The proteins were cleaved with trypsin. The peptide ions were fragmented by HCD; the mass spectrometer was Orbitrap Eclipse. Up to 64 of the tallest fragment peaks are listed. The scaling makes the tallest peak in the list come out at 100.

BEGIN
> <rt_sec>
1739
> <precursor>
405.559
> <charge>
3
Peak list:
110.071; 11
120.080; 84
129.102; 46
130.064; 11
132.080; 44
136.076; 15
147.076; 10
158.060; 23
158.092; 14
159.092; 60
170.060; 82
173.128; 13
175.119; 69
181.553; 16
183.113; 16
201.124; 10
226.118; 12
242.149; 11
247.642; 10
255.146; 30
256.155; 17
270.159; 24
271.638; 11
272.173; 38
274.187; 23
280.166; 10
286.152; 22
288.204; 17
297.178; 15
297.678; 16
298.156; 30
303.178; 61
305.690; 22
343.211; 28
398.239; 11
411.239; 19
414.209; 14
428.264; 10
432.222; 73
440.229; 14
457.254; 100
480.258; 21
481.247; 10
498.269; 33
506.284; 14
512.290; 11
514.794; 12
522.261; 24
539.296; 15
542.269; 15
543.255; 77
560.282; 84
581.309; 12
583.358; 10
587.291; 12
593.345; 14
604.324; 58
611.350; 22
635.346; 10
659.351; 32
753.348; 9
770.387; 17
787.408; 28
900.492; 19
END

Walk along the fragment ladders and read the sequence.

Precursor neutral mass is 1213.655 Da (m/z 405.559, charge state 3+).

Stepping through the y ions from the C-terminus, beginning from water plus a proton (19.018):
y1 175.119: +156.101 = R
y2 303.178: +128.059 = Q
y3 432.222: +129.044 = E
y4 560.282: +128.060 = Q
y5 659.351: +99.069 = V
y6 787.408: +128.057 = Q
y7 900.492: +113.084 = L/I
Remainder from the last y ion to MH+: 314.17 = a gap that could be K + W

Together the steps give {314.17}LQVQEQR, with each open stretch written as its mass. Each L may be isoleucine.

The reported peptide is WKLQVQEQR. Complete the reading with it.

WK weighs 314.174, for the gap of 314.17.
Peptide mass: 1213.657 Da (calculated).

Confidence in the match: 0.99
Identified fragments: 175.119 y1, 303.178 y2, 432.222 y3, 560.282 y4, 659.351 y5, 787.408 y6, 900.492 y7, 514.794 y8^2, 158.092 b2^2, 428.264 b3, 286.152 y2-17, 414.209 y3-18, 542.269 y4-18, 543.255 y4-17, 271.638 y4-18^2, 770.387 y6-17, 506.284 y8-17^2, 298.156 b2-17, 411.239 b3-17, 539.296 b4-17, 242.149 LQ internal, 159.092 Imm-W